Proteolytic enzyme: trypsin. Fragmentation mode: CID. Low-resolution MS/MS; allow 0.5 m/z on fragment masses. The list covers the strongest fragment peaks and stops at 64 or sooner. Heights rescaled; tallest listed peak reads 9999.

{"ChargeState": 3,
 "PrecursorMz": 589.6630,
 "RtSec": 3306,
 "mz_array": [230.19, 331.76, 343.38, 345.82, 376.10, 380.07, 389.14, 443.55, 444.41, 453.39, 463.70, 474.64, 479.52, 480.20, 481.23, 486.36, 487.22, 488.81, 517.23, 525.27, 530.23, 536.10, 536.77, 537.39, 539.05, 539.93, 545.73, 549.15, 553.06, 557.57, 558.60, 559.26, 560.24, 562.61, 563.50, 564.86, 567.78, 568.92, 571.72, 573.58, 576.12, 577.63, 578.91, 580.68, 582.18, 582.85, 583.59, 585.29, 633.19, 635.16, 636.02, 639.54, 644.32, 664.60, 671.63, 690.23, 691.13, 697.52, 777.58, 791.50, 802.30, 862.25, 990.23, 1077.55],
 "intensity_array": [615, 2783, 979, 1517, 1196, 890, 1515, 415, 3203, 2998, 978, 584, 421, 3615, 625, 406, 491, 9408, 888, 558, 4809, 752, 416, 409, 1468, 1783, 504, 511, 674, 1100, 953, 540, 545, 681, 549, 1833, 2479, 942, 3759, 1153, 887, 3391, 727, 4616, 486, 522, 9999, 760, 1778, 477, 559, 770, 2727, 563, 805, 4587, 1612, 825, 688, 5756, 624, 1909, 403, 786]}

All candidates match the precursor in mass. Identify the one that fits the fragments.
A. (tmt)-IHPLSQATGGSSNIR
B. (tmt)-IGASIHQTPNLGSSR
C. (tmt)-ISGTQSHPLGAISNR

A - (tmt)-IHPLSQATGGSSNIR. Count the b and y ions that match: 19 for A, 7 for B and 7 for C.

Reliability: firm
Peak labels: 343.38 is b(1) | 345.82 is y(7)++ or b(4)++ | 389.14 is b(5)++ | 453.39 is b(6)++ | 480.20 is b(2) | 481.23 is b(2) M+1 | 488.81 is b(7)++ | 530.23 is b(8)-H2O++ or y(11)-H2O++ | 539.05 is y(11)++ or b(8)++ | 567.78 is b(9)++ | 576.12 is y(5) | 583.59 is prec-H2O+++ | 633.19 is y(6) | 644.32 is y(13)++ | 690.23 is y(7) or b(4) | 791.50 is y(8) | 862.25 is y(9) | 990.23 is y(10)